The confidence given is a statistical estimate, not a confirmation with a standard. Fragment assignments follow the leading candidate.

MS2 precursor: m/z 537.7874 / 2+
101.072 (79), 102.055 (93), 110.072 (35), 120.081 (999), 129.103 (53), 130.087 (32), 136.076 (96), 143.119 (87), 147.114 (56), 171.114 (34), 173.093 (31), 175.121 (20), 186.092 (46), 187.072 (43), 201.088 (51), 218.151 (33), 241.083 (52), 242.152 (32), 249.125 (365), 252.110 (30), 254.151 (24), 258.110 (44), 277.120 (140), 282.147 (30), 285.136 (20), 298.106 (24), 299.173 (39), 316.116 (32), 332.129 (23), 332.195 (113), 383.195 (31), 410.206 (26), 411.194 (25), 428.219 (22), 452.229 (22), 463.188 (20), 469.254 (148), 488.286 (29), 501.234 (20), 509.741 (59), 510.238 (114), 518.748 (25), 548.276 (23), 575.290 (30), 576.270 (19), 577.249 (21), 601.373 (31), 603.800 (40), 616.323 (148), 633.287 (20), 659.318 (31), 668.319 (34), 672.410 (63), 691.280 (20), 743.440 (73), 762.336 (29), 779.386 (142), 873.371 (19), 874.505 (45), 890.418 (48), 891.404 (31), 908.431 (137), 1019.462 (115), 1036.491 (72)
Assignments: 102.055 = Imm-E; 743.440 = y7; 672.410 = y6; 201.088 = b2; 601.373 = y5; 173.093 = a2; 488.286 = y4; 332.129 = b3; 175.121 = y1
Best match: AEMAALLAER
Probability: 0.90
Elemental formula: C45H79N13O15S
Theoretical neutral mass: 1073.5539 Da
Precursor error: +5.9 ppm
Source protein: PLP-dependent aminotransferase family protein (C3Y92_15435, A0A4P6HNA6)
Protein positions: 273-282
Observed mass: 1073.560 Da
Residues whose order the peaks leave open: A1-E2, L7-E9
Apparently also in the isolation window: FEEGLQEYFHNAK, charge 3, m/z 537.92; its peaks: 147.114 = y1; 218.151 = y2; 277.120 = b2; 332.195 = y3; 463.188 = b4; 469.254 = y4; 576.270 = b5; 616.323 = y5; 779.386 = y6; 908.431 = y7; 1036.491 = y8

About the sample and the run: Conditions of this sample: material: cells; genotype: wild type; treatment: electron donor: methanol; dose: 20 mM; medium: sulfate basal medium with cobalt and vitamin B12; time: mid-exponential phase. The proteins underwent trypsin digestion. Note that the data were acquired on Orbitrap Exploris 480 with HCD fragmentation.